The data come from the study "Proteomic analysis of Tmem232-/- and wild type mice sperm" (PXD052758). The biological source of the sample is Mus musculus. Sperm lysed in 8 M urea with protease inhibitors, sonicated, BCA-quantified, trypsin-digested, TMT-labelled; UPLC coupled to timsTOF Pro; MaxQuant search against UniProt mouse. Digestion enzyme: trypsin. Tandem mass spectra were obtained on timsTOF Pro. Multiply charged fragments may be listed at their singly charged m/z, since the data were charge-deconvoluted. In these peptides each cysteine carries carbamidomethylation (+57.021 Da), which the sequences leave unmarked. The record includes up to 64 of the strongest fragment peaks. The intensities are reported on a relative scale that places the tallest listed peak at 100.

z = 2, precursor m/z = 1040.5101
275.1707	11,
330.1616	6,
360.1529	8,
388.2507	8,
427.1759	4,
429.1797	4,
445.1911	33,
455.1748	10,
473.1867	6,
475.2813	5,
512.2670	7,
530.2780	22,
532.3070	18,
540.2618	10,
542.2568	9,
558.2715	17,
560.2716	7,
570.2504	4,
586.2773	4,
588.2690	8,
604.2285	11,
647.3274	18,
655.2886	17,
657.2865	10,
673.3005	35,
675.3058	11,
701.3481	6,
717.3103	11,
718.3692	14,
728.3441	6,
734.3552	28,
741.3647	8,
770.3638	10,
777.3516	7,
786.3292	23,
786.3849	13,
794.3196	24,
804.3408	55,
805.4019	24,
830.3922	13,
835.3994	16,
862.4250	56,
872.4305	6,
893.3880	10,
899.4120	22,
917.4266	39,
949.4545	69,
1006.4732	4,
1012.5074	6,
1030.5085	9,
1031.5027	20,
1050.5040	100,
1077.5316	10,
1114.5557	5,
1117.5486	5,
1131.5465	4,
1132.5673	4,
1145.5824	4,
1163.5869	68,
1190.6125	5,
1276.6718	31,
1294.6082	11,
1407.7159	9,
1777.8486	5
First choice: SLEDIDMLLTSGSADGSLQK (confidence 0.99)
Molecular formula: C86H146N22O35S | Share of listed intensity explained: 72% | Bonds covered: 16 of 19 | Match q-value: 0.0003 | Source protein: Outer dynein arm-docking complex subunit 4 (Odad4, Q9D4B2) | Measured neutral mass: 2079.006 Da | Stretches of unproven order: S1-E3, Q19-K20
Identified fragments:
- 275.1707: y2
- 330.1616: b3
- 388.2507: y3
- 427.1759: b4-H2O
- 445.1911: b4
- 473.1867: internal EDID
- 475.2813: y4
- 530.2780: a5
- 532.3070: y5
- 540.2618: b5-H2O
- 558.2715: b5
- 647.3274: y6
- 655.2886: b6-H2O
- 673.3005: b6
- 701.3481: y7-NH3
- 718.3692: y7
- 786.3292: b7-H2O
- 804.3408: b7
- 805.4019: y8
- 862.4250: y9
- 899.4120: b8-H2O
- 917.4266: b8
- 949.4545: y10
- 1012.5074: b9-H2O
- 1030.5085: b9
- 1031.5027: parent-H2O 2+
- 1050.5040: y11
- 1131.5465: b10
- 1145.5824: y12-H2O
- 1163.5869: y12
- 1276.6718: y13
- 1407.7159: y14